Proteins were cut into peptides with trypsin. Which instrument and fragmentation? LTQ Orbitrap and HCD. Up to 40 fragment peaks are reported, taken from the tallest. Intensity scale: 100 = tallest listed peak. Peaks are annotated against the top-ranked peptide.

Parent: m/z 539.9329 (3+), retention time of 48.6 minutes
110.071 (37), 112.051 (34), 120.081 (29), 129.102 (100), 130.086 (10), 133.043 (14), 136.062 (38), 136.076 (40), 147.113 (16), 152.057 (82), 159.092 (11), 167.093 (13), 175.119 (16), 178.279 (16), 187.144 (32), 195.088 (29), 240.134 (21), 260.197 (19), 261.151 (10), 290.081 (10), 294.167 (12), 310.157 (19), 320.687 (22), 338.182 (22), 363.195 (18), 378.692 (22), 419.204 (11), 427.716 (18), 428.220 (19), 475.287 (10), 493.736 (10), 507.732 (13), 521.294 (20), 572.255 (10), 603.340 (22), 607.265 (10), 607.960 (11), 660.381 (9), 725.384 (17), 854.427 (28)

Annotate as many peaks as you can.
- 260.197: y2 +KL
- 475.287: y4 +SQ
- 294.167: b2 +HR
- 521.294: b4 +LN
- 261.151: b4^2
- 725.384: b6 +FG
- 363.195: b6^2
- 854.427: b7 +E
- 427.716: b7^2
- 507.732: b8^2 +C[Carbamidomethyl]
- 572.255: b9^2 +E
- 419.204: b7-NH3^2
- 110.071: immonium H
- 120.081: immonium F
- 133.043: immonium C(cam)
- 428.220: b7^2 M+1

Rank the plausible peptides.
HRLNFGEC[Carbamidomethyl]ESQKL
Est. probability: 0.99
Next best: none

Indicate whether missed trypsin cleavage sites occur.
2 in total, after R2 and K12.

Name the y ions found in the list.
y2 and y4.